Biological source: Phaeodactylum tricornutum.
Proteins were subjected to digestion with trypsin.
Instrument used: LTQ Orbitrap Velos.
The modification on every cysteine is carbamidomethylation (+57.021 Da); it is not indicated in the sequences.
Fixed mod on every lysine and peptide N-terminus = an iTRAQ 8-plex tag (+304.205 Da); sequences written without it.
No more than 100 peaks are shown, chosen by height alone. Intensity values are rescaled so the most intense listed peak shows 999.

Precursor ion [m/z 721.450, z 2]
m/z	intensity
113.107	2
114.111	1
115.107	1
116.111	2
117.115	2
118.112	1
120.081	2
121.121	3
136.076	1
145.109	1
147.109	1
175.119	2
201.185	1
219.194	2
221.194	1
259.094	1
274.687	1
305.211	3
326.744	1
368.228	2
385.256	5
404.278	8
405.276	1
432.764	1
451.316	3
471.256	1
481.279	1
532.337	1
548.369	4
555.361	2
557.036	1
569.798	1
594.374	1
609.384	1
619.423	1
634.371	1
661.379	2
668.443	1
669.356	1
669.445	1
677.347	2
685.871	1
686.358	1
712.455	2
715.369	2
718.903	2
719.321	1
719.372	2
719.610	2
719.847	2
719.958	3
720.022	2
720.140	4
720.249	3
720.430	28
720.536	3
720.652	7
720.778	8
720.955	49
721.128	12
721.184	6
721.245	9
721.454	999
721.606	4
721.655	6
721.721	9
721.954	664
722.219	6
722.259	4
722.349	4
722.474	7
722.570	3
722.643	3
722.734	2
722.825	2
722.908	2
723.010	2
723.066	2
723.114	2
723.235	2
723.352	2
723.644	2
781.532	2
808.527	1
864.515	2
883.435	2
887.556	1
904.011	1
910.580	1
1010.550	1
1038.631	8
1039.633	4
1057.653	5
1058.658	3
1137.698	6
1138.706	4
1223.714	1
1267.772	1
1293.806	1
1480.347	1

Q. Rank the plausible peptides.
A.
- VQELLGIPIR, probability 0.99

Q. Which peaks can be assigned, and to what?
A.
  113.107 tag reporter
  114.111 tag reporter
  115.107 tag reporter
  116.111 tag reporter
  117.115 tag reporter
  118.112 tag reporter
  121.121 tag reporter
  175.119 y1
  305.211 whole tag
  368.228 y3-NH3
  385.256 y3
  404.278 b1
  532.337 b2
  555.361 y5
  661.379 b3
  668.443 y6
  669.445 y6 M+1
  712.455 p-H2O 2+
  721.454 p 2+
  781.532 y7
  887.556 b5
  910.580 y8
  1038.631 y9
  1039.633 y9 M+1
  1057.653 b7
  1058.658 b7 M+1
  1137.698 b8-NH3
  1138.706 b8-NH3 M+1
  1267.772 b9

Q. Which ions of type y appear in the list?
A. y1, y3, y5, y6, y7, y8 and y9.

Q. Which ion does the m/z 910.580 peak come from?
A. The annotation at m/z 910.580 is y8, which stands for the last 8 residues (ELLGIPIR), charge 1+.

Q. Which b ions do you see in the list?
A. b1, b2, b3, b5, b7 and b9.